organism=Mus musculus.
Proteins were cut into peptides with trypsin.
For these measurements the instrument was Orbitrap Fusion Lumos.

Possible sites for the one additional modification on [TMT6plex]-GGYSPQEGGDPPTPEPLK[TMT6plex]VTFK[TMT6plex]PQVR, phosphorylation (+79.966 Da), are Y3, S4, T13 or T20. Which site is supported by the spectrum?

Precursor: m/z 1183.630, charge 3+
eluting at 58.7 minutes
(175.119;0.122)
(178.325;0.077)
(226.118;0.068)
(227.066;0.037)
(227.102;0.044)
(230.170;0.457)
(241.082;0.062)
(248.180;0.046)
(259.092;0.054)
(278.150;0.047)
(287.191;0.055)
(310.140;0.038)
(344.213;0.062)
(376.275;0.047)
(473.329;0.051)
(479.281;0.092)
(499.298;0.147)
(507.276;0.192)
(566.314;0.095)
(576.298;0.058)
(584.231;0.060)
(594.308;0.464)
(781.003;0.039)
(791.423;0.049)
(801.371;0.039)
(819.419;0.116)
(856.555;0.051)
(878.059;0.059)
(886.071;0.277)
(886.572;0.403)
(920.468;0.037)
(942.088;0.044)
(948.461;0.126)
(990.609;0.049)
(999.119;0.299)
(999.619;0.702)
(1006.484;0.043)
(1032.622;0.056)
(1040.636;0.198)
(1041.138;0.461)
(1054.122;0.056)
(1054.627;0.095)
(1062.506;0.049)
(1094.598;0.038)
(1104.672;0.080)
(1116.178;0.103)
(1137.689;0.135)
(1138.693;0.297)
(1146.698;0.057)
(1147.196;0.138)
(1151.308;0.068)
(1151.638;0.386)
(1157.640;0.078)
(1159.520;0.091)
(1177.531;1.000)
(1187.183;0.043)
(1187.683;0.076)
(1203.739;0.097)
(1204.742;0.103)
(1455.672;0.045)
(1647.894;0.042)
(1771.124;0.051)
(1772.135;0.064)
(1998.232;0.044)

Site assignment: T13 ([TMT6plex]-GGYSPQEGGDPPT[Phospho]PEPLK[TMT6plex]VTFK[TMT6plex]PQVR). The fragment evidence, y11(2+) at 886.071, y13(2+) at 999.119 and y8 at 1203.739, agrees with T13 but not with T20. T13 fits b4 at 594.308, b7 at 948.461 and b10 at 1177.531; the alternative, S4, fails to. Supporting ion data: b3 at 507.276, b4 at 594.308 and b10 at 1177.531. Fit: T13, not Y3.

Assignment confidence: near certain
Peak identities: 175.119 = y1; 226.118 = int(PQ); 227.102 = int(PE); 230.170 = cleaved tag; 287.191 = b1; 310.140 = int(DPP); 344.213 = b2; 479.281 = a3; 499.298 = y4; 507.276 = b3; 566.314 = a4; 576.298 = b4-18; 584.231 = int(PQEGGD); 594.308 = b4; 781.003 = y9(2+); 791.423 = a6; 819.419 = b6; 856.555 = y5; 886.071 = y11(2+); 886.572 = y11(2+) M+1; 920.468 = a7; 942.088 = y12-17(2+); 948.461 = b7; 990.609 = y13-17(2+); 999.119 = y13(2+); 999.619 = y13(2+) M+1; 1040.636 = y14-98(2+); 1041.138 = y14-98(2+) M+1; 1062.506 = b9; 1104.672 = y7; 1137.689 = y16-98(2+); 1159.520 = b10-18; 1177.531 = b10; 1203.739 = y8; 1204.742 = y8 M+1; 1771.124 = y11; 1772.135 = y11 M+1